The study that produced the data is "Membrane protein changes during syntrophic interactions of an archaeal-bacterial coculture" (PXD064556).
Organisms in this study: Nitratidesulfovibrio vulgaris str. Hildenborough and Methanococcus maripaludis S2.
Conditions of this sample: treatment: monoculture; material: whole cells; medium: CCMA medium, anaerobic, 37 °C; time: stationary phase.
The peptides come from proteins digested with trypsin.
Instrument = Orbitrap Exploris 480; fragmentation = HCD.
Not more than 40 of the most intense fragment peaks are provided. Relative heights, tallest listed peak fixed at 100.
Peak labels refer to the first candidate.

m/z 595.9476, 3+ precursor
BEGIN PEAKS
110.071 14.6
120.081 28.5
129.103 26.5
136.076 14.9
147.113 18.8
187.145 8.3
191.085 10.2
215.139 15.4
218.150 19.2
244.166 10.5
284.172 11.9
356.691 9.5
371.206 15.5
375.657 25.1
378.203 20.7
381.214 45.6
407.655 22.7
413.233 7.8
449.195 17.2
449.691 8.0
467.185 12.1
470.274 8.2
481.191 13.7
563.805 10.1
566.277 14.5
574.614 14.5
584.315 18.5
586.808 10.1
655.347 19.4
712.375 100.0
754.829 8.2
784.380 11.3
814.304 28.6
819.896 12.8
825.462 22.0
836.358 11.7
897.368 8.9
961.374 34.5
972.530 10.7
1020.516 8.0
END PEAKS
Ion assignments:
147.113,y1 +K
284.172,y2 +H
371.206,y3 +S
470.274,y4 +V
584.315,y5 +N
712.375,y7 +GA
356.691,y7 2+
825.462,y8 +L
413.233,y8 2+
972.530,y9 +F
586.808,y11 2+ +AE
784.380,y14 2+ +EEH
819.896,y15 2+ +A
814.304,b7
407.655,b7 2+
961.374,b8 +F
481.191,b8 2+
129.103,y1-H2O
191.085,a2
574.614,parent-CH4SO 3+
110.071,imm. H
120.081,imm. F
Proposed peptide: M[Oxidation]AEEHAEFLGANVSHK - near certain
Mods: oxidation on M1 | Elemental formula: C76H116N22O26S | Monoisotopic mass: 1784.8152 Da | Precursor error: +3.2 ppm | Intensity explained: 62% | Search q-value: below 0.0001 | Protein match: 6,7-dimethyl-8-ribityllumazine synthase (ribH, P61730) | Residues: 22-37 | Neutral mass: 1784.821 Da